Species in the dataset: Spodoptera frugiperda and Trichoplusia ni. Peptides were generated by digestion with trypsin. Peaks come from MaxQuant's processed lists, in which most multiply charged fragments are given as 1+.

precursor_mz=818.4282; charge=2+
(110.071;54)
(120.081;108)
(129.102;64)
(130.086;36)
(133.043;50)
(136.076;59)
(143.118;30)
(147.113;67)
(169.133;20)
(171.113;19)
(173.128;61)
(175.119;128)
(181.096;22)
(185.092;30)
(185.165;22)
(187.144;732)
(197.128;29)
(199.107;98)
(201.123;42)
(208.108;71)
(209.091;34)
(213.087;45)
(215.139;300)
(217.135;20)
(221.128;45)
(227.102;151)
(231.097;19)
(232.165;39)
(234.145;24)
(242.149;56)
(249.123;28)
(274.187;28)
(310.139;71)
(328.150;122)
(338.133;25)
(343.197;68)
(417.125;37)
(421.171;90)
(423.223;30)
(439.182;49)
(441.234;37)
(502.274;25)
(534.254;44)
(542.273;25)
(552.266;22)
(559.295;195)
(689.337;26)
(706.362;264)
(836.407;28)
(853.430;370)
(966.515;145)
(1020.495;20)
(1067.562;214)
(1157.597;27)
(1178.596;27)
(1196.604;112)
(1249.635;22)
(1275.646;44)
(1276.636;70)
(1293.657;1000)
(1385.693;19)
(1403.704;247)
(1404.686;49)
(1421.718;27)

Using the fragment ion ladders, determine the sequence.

Taking the precursor at m/z 818.4282 with its charge of 2+, we get a neutral mass of 1634.842 Da.

y ions, from the C-terminus, starting at water plus a proton (19.018):
y1 175.119: +156.101 = R
y2 274.187: +99.068 = V
y4 502.274: +228.087 = a gap consistent with M + P, or N + N
y5 559.295: +57.021 = G
y6 706.362: +147.067 = F
y7 853.430: +147.068 = F
y8 966.515: +113.085 = L/I
y9 1067.562: +101.047 = T
y10 1196.604: +129.042 = E
y11 1293.657: +97.053 = P
y12 1421.718: +128.061 = Q
MH+ - last y ion: 214.13 = a gap consistent with L/I + T

b ladder, read from the N-terminal end, beginning with a proton (1.007):
b2 215.139: +214.132 = a gap consistent with L/I + T
b3 343.197: +128.058 = Q

What the steps support is [214.132 Da]QPETLFFG[228.087 Da]VR; they leave the rest open. I and L are not distinguished.

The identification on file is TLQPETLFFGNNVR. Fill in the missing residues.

TL weighs 214.132, for the gap of 214.132.
NN weighs 228.086, for the gap of 228.087.
Peptide mass: 1634.842 Da (calculated).

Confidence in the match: 0.99
Peaks accounted for: 175.119 (y1); 274.187 (y2); 502.274 (y4); 559.295 (y5); 706.362 (y6); 853.430 (y7); 966.515 (y8); 1067.562 (y9); 1196.604 (y10); 1293.657 (y11); 1421.718 (y12); 215.139 (b2); 343.197 (b3); 542.273 (y5-NH3); 689.337 (y6-NH3); 836.407 (y7-NH3); 1178.596 (y10-H2O); 1275.646 (y11-H2O); 1276.636 (y11-NH3); 1403.704 (y12-H2O); 1404.686 (y12-NH3); 197.128 (b2-H2O); 423.223 (b4-NH3); 552.266 (b5-NH3); 187.144 (a2); 199.107 (internal PE-CO); 209.091 (internal PE-H2O); 213.087 (internal ET-H2O); 227.102 (internal PE); 231.097 (internal ET); 242.149 (internal LQ); 310.139 (internal PET-H2O); 328.150 (internal PET); 441.234 (internal PETL); 120.081 (imm(F))